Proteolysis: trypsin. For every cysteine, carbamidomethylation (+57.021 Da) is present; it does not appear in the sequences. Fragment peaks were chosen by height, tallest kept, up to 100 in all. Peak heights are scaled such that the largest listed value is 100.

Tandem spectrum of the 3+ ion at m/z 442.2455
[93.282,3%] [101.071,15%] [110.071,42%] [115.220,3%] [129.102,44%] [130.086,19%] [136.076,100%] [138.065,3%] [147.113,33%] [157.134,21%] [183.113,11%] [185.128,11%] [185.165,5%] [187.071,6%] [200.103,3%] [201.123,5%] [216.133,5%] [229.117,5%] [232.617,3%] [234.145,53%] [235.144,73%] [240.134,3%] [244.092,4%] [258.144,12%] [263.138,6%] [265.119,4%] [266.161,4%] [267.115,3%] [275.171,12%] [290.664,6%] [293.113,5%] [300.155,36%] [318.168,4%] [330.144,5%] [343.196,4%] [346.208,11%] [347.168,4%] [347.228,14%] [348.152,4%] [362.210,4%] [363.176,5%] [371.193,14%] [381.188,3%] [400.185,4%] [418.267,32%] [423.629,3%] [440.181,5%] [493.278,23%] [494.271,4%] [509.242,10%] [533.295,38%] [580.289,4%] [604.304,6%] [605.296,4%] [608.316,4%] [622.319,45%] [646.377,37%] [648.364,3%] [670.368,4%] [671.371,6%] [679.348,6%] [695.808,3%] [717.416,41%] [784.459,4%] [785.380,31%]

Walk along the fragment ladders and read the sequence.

Precursor (3+) at m/z 442.2455: neutral mass 1323.715 Da.

Start at 19.018 (water plus a proton) and follow the y series from the C-terminus:
y1 147.113: +128.095 = K
y2 234.145: +87.032 = S
y3 347.228: +113.083 = L/I
y4 418.267: +71.039 = A
y5 533.295: +115.028 = D
y6 646.377: +113.082 = L/I
y7 717.416: +71.039 = A
Taking the last y ion from MH+ leaves 607.31 = residues left unassigned

The b series goes from the N-terminus, and its starting value is a proton (1.007):
b2 266.161: +265.154 = a gap that could be H + K
b3 381.188: +115.027 = D
b4 509.242: +128.054 = Q
b5 608.316: +99.074 = V
b6 679.348: +71.032 = A

The steps fix {265.154}DQVALDALSK, where a mass stands for residues that they leave open. Each L may be isoleucine.

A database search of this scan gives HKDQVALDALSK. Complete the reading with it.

265.154 Da is HK, whose residues add up to 265.154.
Total: 1323.715 Da calculated, 1323.715 Da from the precursor.

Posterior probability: 0.99
What each peak is:
imm Q	101.071
imm H	110.071
y1-18	129.102
y1-17	130.086
y1	147.113
y4-17^2+	201.123
y2-18	216.133
y2	234.145
y5-18^2+	258.144
b2	266.161
int ALD	300.155
y3	347.228
b3-18	363.176
int ALDA	371.193
b3	381.188
y4	418.267
b4	509.242
y5	533.295
b5	608.316
y6	646.377
b6	679.348
y7	717.416
Another precursor seems to contribute: VYEFAQK [z=2] - b2 263.138, y2 275.171, y3 346.208, y4 493.278, y5 622.319, y6 785.380